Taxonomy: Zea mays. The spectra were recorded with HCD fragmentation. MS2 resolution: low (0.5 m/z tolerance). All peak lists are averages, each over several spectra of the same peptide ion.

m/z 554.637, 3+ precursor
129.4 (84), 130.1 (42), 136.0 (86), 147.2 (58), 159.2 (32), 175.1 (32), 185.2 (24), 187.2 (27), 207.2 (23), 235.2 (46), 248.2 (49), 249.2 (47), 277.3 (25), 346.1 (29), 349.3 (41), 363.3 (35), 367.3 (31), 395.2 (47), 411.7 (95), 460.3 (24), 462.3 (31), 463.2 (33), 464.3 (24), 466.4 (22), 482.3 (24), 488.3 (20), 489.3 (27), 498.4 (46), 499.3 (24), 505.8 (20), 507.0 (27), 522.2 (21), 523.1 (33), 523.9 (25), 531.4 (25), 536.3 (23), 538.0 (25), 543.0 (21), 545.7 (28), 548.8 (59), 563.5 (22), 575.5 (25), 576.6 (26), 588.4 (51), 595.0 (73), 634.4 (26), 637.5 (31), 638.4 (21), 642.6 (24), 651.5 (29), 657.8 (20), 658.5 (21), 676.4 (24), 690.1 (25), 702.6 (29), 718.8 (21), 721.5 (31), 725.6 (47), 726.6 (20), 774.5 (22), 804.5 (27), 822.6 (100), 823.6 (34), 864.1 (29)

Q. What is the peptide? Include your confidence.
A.
  GSLHSVGTTPHNLITK, probability 0.99

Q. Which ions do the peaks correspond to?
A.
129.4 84 ?
130.1 42 ?
136.0 86 ?
147.2 58 y1+
159.2 32 ?
175.1 32 ?
185.2 24 ?
187.2 27 ?
207.2 23 ?
235.2 46 ?
248.2 49 y2+
249.2 47 ?
277.3 25 ?
346.1 29 ?
349.3 41 ?
363.3 35 y6++
367.3 31 ?
395.2 47 b4+
411.7 95 ?
460.3 24 b10-H2O++
462.3 31 y8++
463.2 33 ?
464.3 24 ?
466.4 22 ?
482.3 24 b5+
488.3 20 ?
489.3 27 ?
498.4 46 ?
499.3 24 ?
505.8 20 ?
507.0 27 ?
522.2 21 ?
523.1 33 ?
523.9 25 ?
531.4 25 ?
536.3 23 ?
538.0 25 b11++
543.0 21 ?
545.7 28 ?
548.8 59 p-H2O+++
563.5 22 ?
575.5 25 ?
576.6 26 ?
588.4 51 y5+
595.0 73 b12++
634.4 26 y12++
637.5 31 ?
638.4 21 ?
642.6 24 b13-H2O++
651.5 29 b13++
657.8 20 ?
658.5 21 ?
676.4 24 ?
690.1 25 ?
702.6 29 ?
718.8 21 ?
721.5 31 ?
725.6 47 y6+
726.6 20 y6+ iso1
774.5 22 ?
804.5 27 y7-H2O+
822.6 100 y7+
823.6 34 y7+ iso1
864.1 29 ?

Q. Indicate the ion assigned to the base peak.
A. m/z 822.6 represents y7+, namely the last 7 residues (PHNLITK), charge 1+.

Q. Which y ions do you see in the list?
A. y1, y2, y5, y6, y7, y8 and y12.

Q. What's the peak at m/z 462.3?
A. The peak at m/z 462.3 belongs to y8++, i.e. the last 8 residues (TPHNLITK), charge 2+.

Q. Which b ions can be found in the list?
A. b4, b5, b11, b12 and b13.